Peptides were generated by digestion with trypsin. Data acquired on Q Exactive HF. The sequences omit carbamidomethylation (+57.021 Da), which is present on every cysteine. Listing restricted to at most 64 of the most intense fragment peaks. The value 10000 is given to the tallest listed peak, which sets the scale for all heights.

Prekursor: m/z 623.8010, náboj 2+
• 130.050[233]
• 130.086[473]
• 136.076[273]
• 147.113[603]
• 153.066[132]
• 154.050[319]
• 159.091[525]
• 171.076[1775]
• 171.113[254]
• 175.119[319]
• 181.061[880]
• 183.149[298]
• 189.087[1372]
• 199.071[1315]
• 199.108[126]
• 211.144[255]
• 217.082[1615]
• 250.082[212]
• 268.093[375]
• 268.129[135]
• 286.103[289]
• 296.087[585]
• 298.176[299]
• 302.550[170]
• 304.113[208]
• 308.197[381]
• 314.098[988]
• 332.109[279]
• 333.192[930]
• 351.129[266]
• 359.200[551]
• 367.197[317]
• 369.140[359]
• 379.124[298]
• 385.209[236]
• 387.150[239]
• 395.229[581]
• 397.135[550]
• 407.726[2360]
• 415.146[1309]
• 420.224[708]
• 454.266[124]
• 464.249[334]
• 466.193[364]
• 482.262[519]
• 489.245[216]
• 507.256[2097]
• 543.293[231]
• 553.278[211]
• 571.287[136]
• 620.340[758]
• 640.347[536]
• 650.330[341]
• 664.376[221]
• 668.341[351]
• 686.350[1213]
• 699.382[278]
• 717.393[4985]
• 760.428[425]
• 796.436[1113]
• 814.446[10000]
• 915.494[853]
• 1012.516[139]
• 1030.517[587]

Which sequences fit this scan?
#1 ESDTPPLSSWK - 0.99

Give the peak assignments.
| m/z | ion |
|---|---|
| 130.09 | y1-NH3 |
| 147.11 | y1 |
| 159.09 | imm W |
| 171.11 | int. TP-CO |
| 183.15 | int. PL-CO |
| 189.09 | a2 |
| 199.07 | b2-H2O |
| 199.11 | int. TP |
| 211.14 | int. PL |
| 217.08 | b2 |
| 298.18 | int. PLS |
| 304.11 | a3 |
| 308.20 | int. PPL |
| 314.10 | b3-H2O |
| 332.11 | b3 |
| 333.19 | y2 |
| 359.20 | y6(2+) |
| 385.21 | int. PLSS |
| 395.23 | int. PPLS |
| 407.73 | y7(2+) |
| 415.15 | b4-H2O |
| 420.22 | y3 |
| 482.26 | int. PPLSS |
| 489.25 | y4-H2O |
| 507.26 | y4 |
| 571.29 | int. PLSSW |
| 620.34 | y5 |
| 668.34 | int. PPLSSW |
| 699.38 | y6-H2O |
| 717.39 | y6 |
| 796.44 | y7-H2O |
| 814.45 | y7 |
| 915.49 | y8 |
| 1012.52 | y9-H2O |
| 1030.52 | y9 |

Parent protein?
Auxin-induced protein PCNT115 family (KK1_019472, A0A151TCR8), residues 330 to 340; it is shared, with other genes numbering 1.

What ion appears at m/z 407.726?
m/z 407.726: y7(2+), the last 7 residues (PPLSSWK), charge 2+.